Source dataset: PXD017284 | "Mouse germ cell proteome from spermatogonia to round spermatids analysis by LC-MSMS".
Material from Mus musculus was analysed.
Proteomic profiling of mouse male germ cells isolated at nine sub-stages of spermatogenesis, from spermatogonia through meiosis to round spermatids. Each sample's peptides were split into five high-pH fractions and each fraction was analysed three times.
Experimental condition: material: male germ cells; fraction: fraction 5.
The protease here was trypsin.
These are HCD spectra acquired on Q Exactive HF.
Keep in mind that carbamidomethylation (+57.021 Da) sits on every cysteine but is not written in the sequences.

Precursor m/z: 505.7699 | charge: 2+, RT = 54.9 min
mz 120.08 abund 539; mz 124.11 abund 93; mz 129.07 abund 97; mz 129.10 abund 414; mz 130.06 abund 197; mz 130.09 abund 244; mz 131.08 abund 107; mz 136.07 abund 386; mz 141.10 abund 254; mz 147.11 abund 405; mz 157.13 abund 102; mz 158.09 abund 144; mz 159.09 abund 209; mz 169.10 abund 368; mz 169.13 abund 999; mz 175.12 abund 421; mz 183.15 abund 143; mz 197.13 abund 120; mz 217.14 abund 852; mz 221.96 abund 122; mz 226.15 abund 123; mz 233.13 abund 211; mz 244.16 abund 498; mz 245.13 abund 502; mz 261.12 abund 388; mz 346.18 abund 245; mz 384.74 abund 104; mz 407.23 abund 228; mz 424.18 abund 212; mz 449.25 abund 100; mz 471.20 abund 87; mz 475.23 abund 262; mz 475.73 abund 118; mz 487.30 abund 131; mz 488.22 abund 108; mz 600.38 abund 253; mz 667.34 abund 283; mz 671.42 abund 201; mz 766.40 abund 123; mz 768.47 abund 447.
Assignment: LMVPYYPK (confident)
PTMs: none
Theoretical neutral mass: 1009.5307 Da
Mass error: -5.4 ppm
Cleavages seen: 5 of 7
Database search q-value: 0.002
Protein match: Serine/threonine-protein kinase 31 (Stk31, Q99MW1)
Location: 808-815
Organism: Mus musculus
Observed mass: 1009.525 Da
Order taken from the database: L1-M2, P4-Y5
Ions assigned: 147.11: y1, 244.16: y2, 407.23: y3, 667.34: y5, 766.40: y6, 245.13: b2, 129.10: y1-H2O, 130.09: y1-NH3, 226.15: y2-H2O, 217.14: a2, 424.18: internal PYY, 136.07: Y immonium